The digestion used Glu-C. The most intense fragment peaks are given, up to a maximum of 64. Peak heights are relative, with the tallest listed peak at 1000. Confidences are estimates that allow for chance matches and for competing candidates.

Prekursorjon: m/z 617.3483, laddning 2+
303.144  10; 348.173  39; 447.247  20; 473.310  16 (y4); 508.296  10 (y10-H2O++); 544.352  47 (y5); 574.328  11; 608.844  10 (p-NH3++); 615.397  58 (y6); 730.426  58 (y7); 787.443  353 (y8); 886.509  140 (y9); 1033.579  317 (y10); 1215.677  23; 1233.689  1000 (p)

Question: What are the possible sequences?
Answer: SIFVGDAAGRIK
How sure: 99%

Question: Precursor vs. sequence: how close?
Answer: The theoretical m/z is 617.3511, which gives an error of -4.6 ppm.

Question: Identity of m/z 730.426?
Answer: The identity of the m/z 730.426 peak is y7: the last 7 residues (DAAGRIK), charge 1+.

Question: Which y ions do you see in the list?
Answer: y4, y5, y6, y7, y8, y9 and y10.